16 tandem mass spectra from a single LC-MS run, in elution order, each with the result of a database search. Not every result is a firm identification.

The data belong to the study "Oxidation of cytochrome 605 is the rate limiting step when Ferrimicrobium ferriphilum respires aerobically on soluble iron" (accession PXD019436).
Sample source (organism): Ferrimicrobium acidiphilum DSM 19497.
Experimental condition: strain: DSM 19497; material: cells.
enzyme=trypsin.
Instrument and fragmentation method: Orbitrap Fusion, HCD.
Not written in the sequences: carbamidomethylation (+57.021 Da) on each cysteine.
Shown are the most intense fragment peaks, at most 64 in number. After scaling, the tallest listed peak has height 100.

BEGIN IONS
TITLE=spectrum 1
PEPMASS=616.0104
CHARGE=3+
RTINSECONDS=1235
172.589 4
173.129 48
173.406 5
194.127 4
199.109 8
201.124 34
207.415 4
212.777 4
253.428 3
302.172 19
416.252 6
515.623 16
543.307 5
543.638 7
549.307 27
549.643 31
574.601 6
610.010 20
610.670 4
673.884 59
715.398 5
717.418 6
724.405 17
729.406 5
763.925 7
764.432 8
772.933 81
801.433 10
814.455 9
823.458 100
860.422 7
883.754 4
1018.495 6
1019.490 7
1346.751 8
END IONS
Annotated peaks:
416.252  y4
717.418  y7
1346.751  y13
673.884  y13(2+)
724.405  y14(2+)
772.933  y15(2+)
515.623  y15(3+)
823.458  y16(2+)
549.307  y16(3+)
201.124  b2
302.172  b3
715.398  y14-H2O(2+)
763.925  y15-H2O(2+)
814.455  y16-H2O(2+)
173.129  a2
610.010  precursor-H2O(3+)
199.109  internal TP
549.643  y16(3+) 13C
764.432  y15-H2O(2+) 13C
Rank 1: TVTPTPTTTTKTVTPTAK (0.90)
Molecular formula: C80H140N20O29

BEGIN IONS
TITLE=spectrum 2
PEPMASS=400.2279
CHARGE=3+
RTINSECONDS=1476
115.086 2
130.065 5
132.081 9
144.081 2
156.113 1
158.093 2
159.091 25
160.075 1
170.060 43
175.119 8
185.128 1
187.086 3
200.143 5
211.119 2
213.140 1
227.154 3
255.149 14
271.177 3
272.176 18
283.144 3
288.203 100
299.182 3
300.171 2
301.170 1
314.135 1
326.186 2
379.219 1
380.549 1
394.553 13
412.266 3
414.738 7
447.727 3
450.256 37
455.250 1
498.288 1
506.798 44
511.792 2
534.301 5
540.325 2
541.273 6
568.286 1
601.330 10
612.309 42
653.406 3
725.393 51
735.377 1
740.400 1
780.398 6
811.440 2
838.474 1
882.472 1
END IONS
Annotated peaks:
175.119  y1
288.203  y2
601.330  y5
301.170  y5(2+)
379.219  y6(2+)
414.738  y7(2+)
450.256  y8(2+)
506.798  y9(2+)
300.171  b2
158.093  y1-NH3
271.177  y2-NH3
740.400  y6-NH3
811.440  y7-NH3
882.472  y8-NH3
498.288  y9-NH3(2+)
447.727  b8-NH3(2+)
272.176  a2
394.553  precursor-NH3(3+)
185.128  internal LA
299.182  internal AAR
314.135  internal PTD
412.266  internal LAAR
159.091  immonium W
Rank 1: WLAARPTDIR (0.99)
Molecular formula: C54H87N17O14

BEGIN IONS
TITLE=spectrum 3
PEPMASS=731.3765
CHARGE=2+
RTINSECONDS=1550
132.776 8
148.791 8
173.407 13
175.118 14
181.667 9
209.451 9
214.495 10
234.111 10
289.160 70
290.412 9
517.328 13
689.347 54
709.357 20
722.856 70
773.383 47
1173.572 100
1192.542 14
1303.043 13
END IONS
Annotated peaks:
175.118  y1
289.160  y3
689.347  y7
1192.542  y11
773.383  b6
1173.572  b10
722.856  precursor-NH3(2+)
Rank 1: RLPYQDLATDGGR (0.90)
Molecular formula: C62H100N20O21

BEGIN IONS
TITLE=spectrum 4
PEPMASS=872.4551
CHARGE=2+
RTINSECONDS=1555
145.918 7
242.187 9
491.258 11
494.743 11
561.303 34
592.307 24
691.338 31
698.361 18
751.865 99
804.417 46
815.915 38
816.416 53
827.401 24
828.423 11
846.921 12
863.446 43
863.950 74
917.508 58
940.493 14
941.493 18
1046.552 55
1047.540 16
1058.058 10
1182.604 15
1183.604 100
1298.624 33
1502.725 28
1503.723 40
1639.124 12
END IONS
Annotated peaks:
491.258  y4
691.338  y6
804.417  y7
917.508  y8
1046.552  y9
1183.604  y10
592.307  y10(2+)
1298.624  y11
1502.725  y13
751.865  y13(2+)
815.915  y14(2+)
242.187  b2
561.303  b5
698.361  b6
827.401  b7
940.493  b8
1182.604  b10
863.446  precursor-H2O(2+)
863.950  precursor-NH3(2+)
816.416  y14(2+) 13C
1503.723  y13 13C
Rank 1: IKGFDHEILEASTQR (0.99)
Molecular formula: C76H122N22O25

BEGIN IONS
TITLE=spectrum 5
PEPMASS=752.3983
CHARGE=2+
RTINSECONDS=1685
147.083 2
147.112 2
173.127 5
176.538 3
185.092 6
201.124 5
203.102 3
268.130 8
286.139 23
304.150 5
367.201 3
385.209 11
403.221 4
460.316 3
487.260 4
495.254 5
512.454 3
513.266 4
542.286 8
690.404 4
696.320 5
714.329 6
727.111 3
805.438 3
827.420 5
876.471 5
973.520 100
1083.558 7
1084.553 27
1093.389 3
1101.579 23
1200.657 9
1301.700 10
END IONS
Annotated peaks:
147.112  y1
460.316  y4
690.404  y6
805.438  y7
876.471  y8
973.520  y9
487.260  y9(2+)
1101.579  y10
1200.657  y11
1301.700  y12
203.102  b2
304.150  b3
403.221  b4
1083.558  y10-H2O
1084.553  y10-NH3
542.286  y10-H2O(2+)
185.092  b2-H2O
286.139  b3-H2O
385.209  b4-H2O
513.266  b5-H2O
173.127  internal TV-CO
201.124  internal TV
Rank 1: TTTVQPADETSLIK (0.99)
Molecular formula: C64H110N16O25

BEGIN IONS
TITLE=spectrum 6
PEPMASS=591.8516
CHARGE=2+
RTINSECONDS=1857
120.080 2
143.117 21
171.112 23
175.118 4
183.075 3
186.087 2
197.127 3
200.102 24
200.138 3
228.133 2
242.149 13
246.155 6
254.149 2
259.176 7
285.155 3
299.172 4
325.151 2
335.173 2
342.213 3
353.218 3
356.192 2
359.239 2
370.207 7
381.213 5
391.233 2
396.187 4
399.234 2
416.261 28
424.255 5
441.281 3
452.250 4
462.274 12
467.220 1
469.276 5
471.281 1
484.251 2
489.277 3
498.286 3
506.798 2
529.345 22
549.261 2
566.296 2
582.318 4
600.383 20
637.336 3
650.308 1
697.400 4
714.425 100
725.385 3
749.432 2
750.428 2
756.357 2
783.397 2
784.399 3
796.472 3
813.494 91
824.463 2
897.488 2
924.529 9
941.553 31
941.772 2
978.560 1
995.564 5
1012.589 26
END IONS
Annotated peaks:
175.118  y1
246.155  y2
359.239  y3
416.261  y4
529.345  y5
600.383  y6
714.425  y7
813.494  y8
941.553  y9
471.281  y9(2+)
1012.589  y10
506.798  y10(2+)
171.112  b2
242.149  b3
370.207  b4
469.276  b5
824.463  b9
342.213  y3-NH3
399.234  y4-NH3
697.400  y7-NH3
796.472  y8-NH3
924.529  y9-NH3
995.564  y10-NH3
498.286  y10-NH3(2+)
452.250  b5-NH3
566.296  b6-NH3
637.336  b7-NH3
749.432  b8-H2O
143.117  a2
441.281  a5
200.102  internal AQ
200.138  internal QV-CO
228.133  internal QV
299.172  internal AQV
356.192  internal NALG
Rank 1: GLAQVNALGLAR (0.99)
Molecular formula: C51H91N17O15
Likely co-fragmented peptide: QGVIGTYAPFK, 2+, precursor 590.82. Ions: b2 186.087, b3 285.155, y3 391.233, y4 462.274, y7 783.397

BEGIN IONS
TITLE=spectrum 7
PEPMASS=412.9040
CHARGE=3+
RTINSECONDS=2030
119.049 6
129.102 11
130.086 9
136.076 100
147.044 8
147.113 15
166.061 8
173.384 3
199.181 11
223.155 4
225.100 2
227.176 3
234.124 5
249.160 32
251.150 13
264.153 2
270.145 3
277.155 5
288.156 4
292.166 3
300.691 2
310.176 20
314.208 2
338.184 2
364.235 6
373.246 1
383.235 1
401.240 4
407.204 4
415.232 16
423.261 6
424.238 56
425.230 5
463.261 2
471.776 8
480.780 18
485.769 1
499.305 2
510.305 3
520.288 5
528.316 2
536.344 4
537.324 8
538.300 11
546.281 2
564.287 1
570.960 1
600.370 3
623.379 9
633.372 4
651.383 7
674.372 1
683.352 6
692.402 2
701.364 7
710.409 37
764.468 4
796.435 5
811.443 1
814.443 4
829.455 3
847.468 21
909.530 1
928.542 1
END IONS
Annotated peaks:
147.113  y1
310.176  y2
423.261  y3
536.344  y4
623.379  y5
710.409  y6
847.468  y7
424.238  y7(2+)
480.780  y8(2+)
537.324  y9(2+)
277.155  b2
264.153  b4(2+)
701.364  b6
814.443  b7
129.102  y1-H2O
130.086  y1-NH3
292.166  y2-H2O
692.402  y6-H2O
829.455  y7-H2O
415.232  y7-H2O(2+)
471.776  y8-H2O(2+)
528.316  y9-H2O(2+)
683.352  b6-H2O
796.435  b7-H2O
249.160  a2
199.181  internal II-CO
223.155  internal IH-CO
225.100  internal HS
227.176  internal II
251.150  internal IH
270.145  internal SSL-H2O
288.156  internal SSL
314.208  internal SLL
338.184  internal IHS
364.235  internal IIH
401.240  internal SSLL
136.076  immonium Y
Rank 1: YIIHSSLLYK (0.99)
Molecular formula: C60H93N13O15

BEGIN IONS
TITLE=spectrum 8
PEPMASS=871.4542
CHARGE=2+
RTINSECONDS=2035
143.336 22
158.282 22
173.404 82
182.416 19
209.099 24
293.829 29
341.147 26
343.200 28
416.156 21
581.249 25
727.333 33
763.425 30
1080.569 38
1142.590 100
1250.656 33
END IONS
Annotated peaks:
1080.569  y9
1250.656  y11
Rank 1: YSLQAVEAISEKEFK (0.60) or none of these (0.40)

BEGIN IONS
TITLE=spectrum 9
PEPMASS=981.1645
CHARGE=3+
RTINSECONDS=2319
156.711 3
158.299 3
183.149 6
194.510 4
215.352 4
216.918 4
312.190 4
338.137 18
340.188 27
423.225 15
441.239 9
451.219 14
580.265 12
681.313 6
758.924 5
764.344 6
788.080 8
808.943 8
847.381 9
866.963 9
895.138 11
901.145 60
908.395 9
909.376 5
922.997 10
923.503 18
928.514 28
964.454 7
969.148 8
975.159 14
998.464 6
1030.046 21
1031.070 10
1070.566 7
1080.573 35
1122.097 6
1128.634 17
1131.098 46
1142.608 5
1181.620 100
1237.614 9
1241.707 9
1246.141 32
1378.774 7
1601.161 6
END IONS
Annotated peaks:
928.514  y8
1128.634  y10
1241.707  y11
1378.774  y12
808.943  y14(2+)
922.997  y16(2+)
1030.046  y18(2+)
1080.573  y19(2+)
1131.098  y20(2+)
1181.620  y21(2+)
1246.141  y22(2+)
901.145  y24(3+)
338.137  b3
451.219  b4
580.265  b5
681.313  b6
1122.097  y20-H2O(2+)
1237.614  y22-NH3(2+)
764.344  b7-H2O
964.454  b9-H2O
423.225  a4
975.159  precursor-H2O(3+)
340.188  internal EPL
441.239  internal PLET
923.503  y16(2+) 13C
Rank 1: [Gln->pyro-Glu]-QEPLETTTVDIDTHHITVPTEAEILR (0.90)
Molecular formula: C128H205N33O46

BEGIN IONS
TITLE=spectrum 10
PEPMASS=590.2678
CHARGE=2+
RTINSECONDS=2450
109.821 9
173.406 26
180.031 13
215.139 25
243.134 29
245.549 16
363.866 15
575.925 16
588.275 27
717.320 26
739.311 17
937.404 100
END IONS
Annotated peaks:
588.275  y5
717.320  y6
937.404  y8
243.134  b2
215.139  a2
Rank 1: LEGYESDNPR (0.90)
Molecular formula: C49H74N14O20

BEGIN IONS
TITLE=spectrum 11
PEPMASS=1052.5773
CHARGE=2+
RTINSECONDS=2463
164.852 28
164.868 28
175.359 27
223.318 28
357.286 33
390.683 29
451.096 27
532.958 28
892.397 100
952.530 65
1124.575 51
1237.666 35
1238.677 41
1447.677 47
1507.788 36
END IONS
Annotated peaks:
1124.575  y10
1237.666  y11
1507.788  y14
952.530  y18(2+)
1238.677  y11 13C
Rank 1: LSPVSLNGVIFTTM[Oxidation]AATPLR (0.60) or none of these (0.40)

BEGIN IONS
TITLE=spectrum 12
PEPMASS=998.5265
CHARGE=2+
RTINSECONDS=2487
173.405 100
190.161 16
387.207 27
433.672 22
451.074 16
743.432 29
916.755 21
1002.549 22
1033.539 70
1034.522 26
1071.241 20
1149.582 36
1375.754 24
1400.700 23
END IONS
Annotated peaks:
743.432  y6
1002.549  y9
1149.582  y10
1375.754  y12
387.207  b3
Rank 1: SWLAYLLM[Oxidation]GTTPKEELK (0.90)
Molecular formula: C92H146N20O27S

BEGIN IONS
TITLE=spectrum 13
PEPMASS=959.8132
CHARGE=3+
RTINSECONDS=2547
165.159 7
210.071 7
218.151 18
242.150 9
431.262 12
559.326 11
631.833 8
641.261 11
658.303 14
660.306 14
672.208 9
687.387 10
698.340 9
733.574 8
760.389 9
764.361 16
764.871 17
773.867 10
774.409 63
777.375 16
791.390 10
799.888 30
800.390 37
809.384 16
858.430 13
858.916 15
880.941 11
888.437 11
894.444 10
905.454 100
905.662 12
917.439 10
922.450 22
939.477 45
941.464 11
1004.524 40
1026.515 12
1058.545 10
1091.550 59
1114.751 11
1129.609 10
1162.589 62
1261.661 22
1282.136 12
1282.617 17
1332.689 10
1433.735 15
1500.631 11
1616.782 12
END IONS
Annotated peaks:
218.151  y2
431.262  y5
559.326  y6
687.387  y7
774.409  y8
905.454  y9
1004.524  y10
1091.550  y11
1162.589  y12
1261.661  y13
1332.689  y14
1433.735  y15
242.150  b3
658.303  b7
939.477  b10
1026.515  b11
1616.782  b17
888.437  y9-NH3
641.261  b7-NH3
922.450  b10-NH3
Rank 1: GAIGMNNPAISGPTYTAVASVMSQQGGVAK (0.99)
Molecular formula: C122H201N35O41S2

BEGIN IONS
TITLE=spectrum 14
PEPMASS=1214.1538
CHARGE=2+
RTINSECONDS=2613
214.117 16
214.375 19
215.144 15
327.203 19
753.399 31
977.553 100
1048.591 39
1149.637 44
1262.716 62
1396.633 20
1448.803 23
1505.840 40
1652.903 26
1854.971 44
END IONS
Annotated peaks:
977.553  y10
1048.591  y11
1149.637  y12
1262.716  y13
1448.803  y15
1505.840  y16
1652.903  y17
1854.971  y19
214.117  b2
327.203  b3
Rank 1: VNIFVSDFGSVLTAPAVAVGQAHK (0.90)
Molecular formula: C111H175N29O32

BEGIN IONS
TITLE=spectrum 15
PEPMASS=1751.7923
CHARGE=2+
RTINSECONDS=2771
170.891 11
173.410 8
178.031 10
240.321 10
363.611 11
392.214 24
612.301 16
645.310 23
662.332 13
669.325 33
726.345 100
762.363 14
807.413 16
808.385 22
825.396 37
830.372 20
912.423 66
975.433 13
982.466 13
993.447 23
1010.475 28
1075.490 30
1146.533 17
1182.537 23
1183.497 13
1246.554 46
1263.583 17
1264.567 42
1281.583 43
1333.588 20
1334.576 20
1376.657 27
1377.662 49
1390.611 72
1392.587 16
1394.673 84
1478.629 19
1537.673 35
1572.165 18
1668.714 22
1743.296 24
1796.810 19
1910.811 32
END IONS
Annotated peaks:
392.214  y4
612.301  y6
669.325  y7
726.345  y8
912.423  y9
1075.490  y10
1246.554  y12
1333.588  y13
1390.611  y14
1537.673  y15
1668.714  y16
1910.811  y19
662.332  b5
825.396  b6
1010.475  b8
1182.537  b10
1281.583  b11
1394.673  b12
645.310  b5-NH3
993.447  b8-NH3
1263.583  b11-H2O
1264.567  b11-NH3
1376.657  b12-H2O
1377.662  b12-NH3
1743.296  precursor-NH3(2+)
Rank 1: TFLWNYGQGDVLPTGGQMFGSGNYWGGGYSSAK (0.99)
Molecular formula: C160H220N40O48S

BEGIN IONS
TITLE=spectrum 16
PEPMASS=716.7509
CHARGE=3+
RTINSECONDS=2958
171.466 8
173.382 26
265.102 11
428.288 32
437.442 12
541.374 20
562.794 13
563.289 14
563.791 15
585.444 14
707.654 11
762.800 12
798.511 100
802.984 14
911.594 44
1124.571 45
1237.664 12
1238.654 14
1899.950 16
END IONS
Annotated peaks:
428.288  y4
541.374  y5
798.511  y8
911.594  y9
1124.571  b12
1237.664  b13
Rank 1: ASALSNPINANALLGSILPALK (0.90)
Molecular formula: C96H166N26O29